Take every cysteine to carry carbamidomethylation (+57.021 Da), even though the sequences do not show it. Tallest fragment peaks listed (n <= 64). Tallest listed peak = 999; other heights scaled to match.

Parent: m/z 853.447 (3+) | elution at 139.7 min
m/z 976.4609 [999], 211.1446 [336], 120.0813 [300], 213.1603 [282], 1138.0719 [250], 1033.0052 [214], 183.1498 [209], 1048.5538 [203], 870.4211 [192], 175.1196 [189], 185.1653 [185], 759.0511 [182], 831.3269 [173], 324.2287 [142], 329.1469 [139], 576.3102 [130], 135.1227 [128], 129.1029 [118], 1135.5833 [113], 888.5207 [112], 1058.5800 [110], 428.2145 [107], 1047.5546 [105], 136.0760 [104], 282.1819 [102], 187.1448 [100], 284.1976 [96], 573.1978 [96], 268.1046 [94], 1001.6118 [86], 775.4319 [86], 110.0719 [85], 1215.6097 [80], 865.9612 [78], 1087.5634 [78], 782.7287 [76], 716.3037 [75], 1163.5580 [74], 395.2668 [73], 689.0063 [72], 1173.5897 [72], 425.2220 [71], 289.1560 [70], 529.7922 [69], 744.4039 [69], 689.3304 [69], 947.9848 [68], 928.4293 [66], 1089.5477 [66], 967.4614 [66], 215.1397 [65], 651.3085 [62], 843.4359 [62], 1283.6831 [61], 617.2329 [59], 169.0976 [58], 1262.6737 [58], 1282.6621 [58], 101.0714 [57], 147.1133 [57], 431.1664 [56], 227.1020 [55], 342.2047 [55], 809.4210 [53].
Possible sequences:
#1 VLAPILPDNFSTPTGSRTDSQSVR [0.90]
Modified residues: none
Theoretical neutral mass: 2557.3136 Da
Intensity explained: 47%
From protein: Inner centromere protein (INCENP, Q9NQS7)
Neutral mass: 2557.319 Da
Order not fixed by the main ion series: V1-L2, P7-D8, N9-D19, S20-V23
Fragment annotation: 175.1196: y1; 576.3102: y5; 870.4211: y16(2+); 976.4609: y18(2+); 1033.0052: y19(2+); 1089.5477: y20(2+); 1138.0719: y21(2+); 759.0511: y21(3+); 1173.5897: y22(2+); 782.7287: y22(3+); 213.1603: b2; 284.1976: b3; 967.4614: y18-H2O(2+); 185.1653: a2; 282.1819: int(LAP); 324.2287: int(PIL); 395.2668: int(LAPI); 101.0714: imm. Q; 120.0813: imm. F

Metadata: The sample was prepared from Homo sapiens. The digest was prepared with trypsin. The technique used to fragment the peptides was HCD.